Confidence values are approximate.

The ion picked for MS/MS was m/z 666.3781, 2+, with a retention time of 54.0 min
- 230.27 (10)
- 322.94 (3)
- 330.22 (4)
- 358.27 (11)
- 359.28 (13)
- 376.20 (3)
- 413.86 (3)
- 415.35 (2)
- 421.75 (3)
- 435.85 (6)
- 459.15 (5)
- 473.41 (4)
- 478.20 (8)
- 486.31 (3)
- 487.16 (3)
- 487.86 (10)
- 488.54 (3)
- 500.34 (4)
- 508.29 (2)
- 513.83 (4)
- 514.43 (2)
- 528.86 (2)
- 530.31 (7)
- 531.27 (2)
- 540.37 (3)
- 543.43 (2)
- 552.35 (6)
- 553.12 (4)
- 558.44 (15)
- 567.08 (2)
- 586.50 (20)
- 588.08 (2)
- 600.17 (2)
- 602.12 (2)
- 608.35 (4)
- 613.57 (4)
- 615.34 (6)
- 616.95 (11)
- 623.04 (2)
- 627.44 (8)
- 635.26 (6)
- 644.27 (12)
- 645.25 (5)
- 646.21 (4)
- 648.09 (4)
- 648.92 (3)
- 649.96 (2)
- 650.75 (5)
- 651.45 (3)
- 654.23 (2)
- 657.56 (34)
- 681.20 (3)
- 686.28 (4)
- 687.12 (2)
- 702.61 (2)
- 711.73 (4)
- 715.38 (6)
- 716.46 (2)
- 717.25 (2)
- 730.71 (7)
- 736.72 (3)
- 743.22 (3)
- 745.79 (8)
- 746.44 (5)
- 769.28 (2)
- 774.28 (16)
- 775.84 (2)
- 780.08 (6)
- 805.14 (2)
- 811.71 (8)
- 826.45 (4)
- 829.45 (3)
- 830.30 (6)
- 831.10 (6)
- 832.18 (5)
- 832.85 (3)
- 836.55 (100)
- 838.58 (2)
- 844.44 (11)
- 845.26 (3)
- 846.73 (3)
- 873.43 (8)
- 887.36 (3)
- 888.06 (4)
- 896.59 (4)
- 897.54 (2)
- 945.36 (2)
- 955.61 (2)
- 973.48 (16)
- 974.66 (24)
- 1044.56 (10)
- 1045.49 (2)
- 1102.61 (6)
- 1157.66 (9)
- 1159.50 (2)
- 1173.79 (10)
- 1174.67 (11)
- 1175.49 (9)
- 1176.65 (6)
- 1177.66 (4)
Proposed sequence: (tmt)-QTVGAGTEAIR
Probability: 99%
Lower-ranked matches: none found
Molecular formula: C53[13C]4H99N16[15N]O19
Calculated mass: 1330.7408 Da
Precursor error: +0.7 ppm
Intensity explained: 31%
Bond coverage: 8 of 10
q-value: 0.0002
Species: Paratrimastix pyriformis
Neutral mass: 1330.742 Da
Ion assignments: a1 = 330.22, b1 = 358.27, y3 = 359.28, y10++ = 487.86, a3 = 530.31, b3-H2O = 540.37, b3 = 558.44, b4 = 615.34, prec-H2O++ = 657.56, y8 = 774.28, b7-H2O = 826.45, b7 = 844.44, b7 M+1 = 845.26, y9 = 873.43, b8 = 973.48, y10 = 974.66, b9 = 1044.56, b9 M+1 = 1045.49, b10 = 1157.66

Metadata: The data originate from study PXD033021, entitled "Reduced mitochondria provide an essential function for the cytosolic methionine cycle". Species sampled: Paratrimastix pyriformis. Sample details: material: cells; tmt channels: differential centrifugation subcellular fractions (LOPIT). Enzymatic digestion was performed using trypsin. Peptides were fragmented with CID and the spectra were recorded on Orbitrap Fusion. The fragment scans are low resolution (about ±0.5 m/z).